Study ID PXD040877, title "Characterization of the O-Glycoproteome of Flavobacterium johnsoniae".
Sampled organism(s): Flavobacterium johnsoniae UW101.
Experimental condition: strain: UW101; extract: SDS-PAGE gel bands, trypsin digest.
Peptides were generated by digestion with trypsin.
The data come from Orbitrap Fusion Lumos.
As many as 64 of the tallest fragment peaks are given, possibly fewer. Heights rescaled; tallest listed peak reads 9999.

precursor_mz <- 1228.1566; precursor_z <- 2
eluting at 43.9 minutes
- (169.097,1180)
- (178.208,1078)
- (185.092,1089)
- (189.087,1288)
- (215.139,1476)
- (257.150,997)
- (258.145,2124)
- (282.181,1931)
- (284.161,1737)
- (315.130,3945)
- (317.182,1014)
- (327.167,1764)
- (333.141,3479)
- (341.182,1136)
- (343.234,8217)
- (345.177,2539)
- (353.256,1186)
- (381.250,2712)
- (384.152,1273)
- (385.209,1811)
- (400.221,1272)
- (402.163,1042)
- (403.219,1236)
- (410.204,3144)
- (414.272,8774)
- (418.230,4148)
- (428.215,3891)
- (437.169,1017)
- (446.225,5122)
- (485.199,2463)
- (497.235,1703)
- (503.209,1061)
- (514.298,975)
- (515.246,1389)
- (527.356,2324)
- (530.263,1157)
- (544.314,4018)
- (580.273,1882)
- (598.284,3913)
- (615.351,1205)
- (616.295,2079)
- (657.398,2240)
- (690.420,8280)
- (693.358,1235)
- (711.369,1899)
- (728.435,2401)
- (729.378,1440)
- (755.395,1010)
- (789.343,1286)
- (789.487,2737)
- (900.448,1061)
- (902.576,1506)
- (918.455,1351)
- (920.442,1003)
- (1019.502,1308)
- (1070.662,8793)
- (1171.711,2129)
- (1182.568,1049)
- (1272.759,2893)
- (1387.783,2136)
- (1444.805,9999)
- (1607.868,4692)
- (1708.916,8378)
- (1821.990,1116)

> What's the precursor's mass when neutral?
2454.299 Da; that is (m/z − 1.00728) times 2.

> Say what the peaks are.
y3 343.234, y4 414.272, y5 527.356, y6 690.420, y7 789.487, y8 902.576, y10 1070.662, y11 1171.711, y12 1272.759, y13 1387.783, y14 1444.805, y15 1607.868, y16 1708.916, y17 1821.990, b2 189.087, b4 333.141, b5 446.225, b4-H2O 315.130, b5-H2O 428.215, b6-H2O 515.246, b7-H2O 616.295, b8-H2O 729.378, a5 418.230, int(PA) 169.097, int(TI) 215.139, int(SGI) 258.145, int(PAL) 282.181, int(SSGI) 345.177, int(PALV) 381.250, int(STIT) 403.219, int(TYGD) 437.169, int(PALVY) 544.314, int(PALVYI) 657.398

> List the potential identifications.
TSSGISTITYGDTTPALVYIAPVK
Confidence: confident